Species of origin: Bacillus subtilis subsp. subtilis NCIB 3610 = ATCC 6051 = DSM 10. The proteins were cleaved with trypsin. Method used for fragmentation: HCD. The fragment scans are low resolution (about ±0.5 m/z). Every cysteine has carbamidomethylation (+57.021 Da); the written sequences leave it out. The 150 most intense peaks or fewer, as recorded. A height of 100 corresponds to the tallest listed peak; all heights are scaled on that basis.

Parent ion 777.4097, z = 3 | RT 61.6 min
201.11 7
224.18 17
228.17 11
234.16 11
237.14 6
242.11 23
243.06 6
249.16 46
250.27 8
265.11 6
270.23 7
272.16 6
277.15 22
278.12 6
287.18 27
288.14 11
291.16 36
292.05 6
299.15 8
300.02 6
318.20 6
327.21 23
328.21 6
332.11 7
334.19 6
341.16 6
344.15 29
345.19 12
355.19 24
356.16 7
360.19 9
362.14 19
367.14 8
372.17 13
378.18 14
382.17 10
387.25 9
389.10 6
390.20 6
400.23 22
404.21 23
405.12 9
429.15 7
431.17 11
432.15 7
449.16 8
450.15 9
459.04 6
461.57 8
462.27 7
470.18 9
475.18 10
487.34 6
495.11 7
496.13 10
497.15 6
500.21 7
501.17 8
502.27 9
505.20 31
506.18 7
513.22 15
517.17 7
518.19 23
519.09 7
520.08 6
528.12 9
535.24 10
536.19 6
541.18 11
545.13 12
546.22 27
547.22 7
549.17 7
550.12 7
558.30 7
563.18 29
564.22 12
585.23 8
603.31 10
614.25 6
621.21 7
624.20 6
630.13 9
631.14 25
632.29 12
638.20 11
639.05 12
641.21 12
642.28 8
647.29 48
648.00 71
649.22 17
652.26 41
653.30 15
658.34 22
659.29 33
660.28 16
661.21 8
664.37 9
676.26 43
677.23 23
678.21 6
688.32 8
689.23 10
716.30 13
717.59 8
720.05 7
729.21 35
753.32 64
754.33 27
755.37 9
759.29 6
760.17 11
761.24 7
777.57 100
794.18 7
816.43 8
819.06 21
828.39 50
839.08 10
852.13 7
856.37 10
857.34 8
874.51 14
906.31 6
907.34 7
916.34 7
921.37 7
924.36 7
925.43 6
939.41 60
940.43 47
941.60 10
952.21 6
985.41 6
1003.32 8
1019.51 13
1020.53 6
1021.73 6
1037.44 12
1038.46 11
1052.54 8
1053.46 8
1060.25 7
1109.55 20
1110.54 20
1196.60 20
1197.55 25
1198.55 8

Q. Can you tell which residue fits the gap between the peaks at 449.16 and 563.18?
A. Observed 114.02, residue mass 114.04, matched to asparagine (N).

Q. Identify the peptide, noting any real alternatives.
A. LYTANIPTYPSGLWTFTIGSK (0.99)

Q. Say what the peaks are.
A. 234.16 -> y2 +SK; 291.16 -> y3 +G; 404.21 -> y4 +I; 505.20 -> y5 +T; 652.26 -> y6 +F; 753.32 -> y7 +T; 939.41 -> y8 +W; 1052.54 -> y9 +L; 1109.55 -> y10 +G; 1196.60 -> y11 +S; 647.29 -> y12^2+ +P; 729.21 -> y13^2+ +Y; 828.39 -> y15^2+ +PT; 277.15 -> b2 +LY; 378.18 -> b3 +T; 449.16 -> b4 +A; 563.18 -> b5 +N; 676.26 -> b6 +I; 1037.44 -> b9 +PTY; 487.34 -> y5-18; 921.37 -> y8-18; 431.17 -> b4-18; 659.29 -> b6-17; 856.37 -> b8-18; 249.16 -> a2; 546.22 -> b5-17 or y10-18^2+; 506.18 -> y5 M+1; 564.22 -> b5 M+1; 653.30 -> y6 M+1; 660.28 -> b6-17 M+1; 677.23 -> b6 M+1; 754.33 -> y7 M+1